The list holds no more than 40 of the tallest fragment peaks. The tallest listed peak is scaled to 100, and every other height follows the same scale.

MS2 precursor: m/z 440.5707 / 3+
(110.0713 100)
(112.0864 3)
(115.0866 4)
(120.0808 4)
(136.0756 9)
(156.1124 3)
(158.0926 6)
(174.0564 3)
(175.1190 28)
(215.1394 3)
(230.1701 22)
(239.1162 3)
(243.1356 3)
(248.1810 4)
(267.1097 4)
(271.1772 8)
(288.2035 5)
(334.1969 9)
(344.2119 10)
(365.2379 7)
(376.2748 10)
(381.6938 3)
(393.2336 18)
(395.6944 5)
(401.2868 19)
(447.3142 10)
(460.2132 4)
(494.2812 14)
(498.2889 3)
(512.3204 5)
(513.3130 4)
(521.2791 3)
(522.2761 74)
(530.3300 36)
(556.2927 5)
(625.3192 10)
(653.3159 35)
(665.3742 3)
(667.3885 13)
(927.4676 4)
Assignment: (tmt)-YEMHELLR (99%)
Elemental formula: C56[13C]4H95N14[15N]O16S; Calculated mass: 1318.6906 Da; Cleavages seen: 7 of 7; Taxon: Homo sapiens; Order taken from the database: none
Identified fragments: {"immonium H": 110.07, "immonium R-NH3": 112.09, "immonium Y": 136.08, "y1-NH3": 158.09, "y1": 175.12, "int. EL-CO": 215.14, "intact tag": 230.17, "int. HE-CO": 239.12, "int. EL": 243.14, "int. HE": 267.11, "y2-NH3": 271.18, "y2": 288.20, "y5++": 334.20, "a1": 365.24, "b1": 393.23, "b4++": 395.69, "y3": 401.29, "b5++": 460.21, "a2": 494.28, "y4-H2O": 512.32, "b2": 522.28, "y4": 530.33, "a3": 625.32, "b3": 653.32, "y5": 667.39, "y7": 927.47}

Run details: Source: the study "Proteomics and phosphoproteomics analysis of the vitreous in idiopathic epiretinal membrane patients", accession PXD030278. The sample was prepared from Homo sapiens. Sample conditions: material: vitreous humor. Protein digestion was performed with trypsin. Acquired on Orbitrap Exploris 480 with HCD.